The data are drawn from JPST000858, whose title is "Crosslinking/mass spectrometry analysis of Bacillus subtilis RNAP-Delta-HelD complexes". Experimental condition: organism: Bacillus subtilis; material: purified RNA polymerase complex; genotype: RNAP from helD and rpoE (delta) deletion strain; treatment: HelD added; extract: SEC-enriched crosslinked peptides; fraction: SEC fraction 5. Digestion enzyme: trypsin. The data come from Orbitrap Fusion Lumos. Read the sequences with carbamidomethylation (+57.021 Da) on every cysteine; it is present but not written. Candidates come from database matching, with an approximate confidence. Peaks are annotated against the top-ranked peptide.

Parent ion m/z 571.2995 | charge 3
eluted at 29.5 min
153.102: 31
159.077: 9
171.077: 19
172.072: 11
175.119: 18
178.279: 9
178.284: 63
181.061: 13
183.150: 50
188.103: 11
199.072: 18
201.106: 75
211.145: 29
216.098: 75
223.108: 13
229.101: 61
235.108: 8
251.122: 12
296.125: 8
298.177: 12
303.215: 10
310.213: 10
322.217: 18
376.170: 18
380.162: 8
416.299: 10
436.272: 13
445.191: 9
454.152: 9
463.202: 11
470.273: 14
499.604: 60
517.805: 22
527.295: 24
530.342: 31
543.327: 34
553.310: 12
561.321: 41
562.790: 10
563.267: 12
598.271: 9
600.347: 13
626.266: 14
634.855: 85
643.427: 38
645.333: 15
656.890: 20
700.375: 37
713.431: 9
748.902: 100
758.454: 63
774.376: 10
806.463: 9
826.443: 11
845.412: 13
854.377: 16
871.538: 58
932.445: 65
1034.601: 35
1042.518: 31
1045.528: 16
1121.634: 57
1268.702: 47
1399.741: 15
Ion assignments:
  175.119 y1
  303.215 y2
  416.299 y3
  530.342 y4
  643.427 y5
  322.217 y5^2
  758.454 y6
  871.538 y7
  436.272 y7^2
  1034.601 y8
  517.805 y8^2
  1121.634 y9
  561.321 y9^2
  1268.702 y10
  634.855 y10^2
  1399.741 y11
  700.375 y11^2
  748.902 y12^2
  499.604 y12^3
  216.098 b2
  199.072 b2-NH3
  296.125 b3-NH3
  188.103 a2
  201.106 internal PM-CO
  229.101 internal PM
  235.108 internal FS
  376.170 internal PMF
  463.202 internal PMFS
  626.266 internal PMFSY
Peptide call: TNPMFSYLDLNIKR - 99%
Modifications: none
Chemical formula: C77H122N20O22S
Monoisotopic mass: 1710.8763 Da
Precursor error: +0.2 ppm
Cleavages seen: 12 of 13
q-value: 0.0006
Precursor neutral mass: 1710.877 Da
Order taken from the database: T1-N2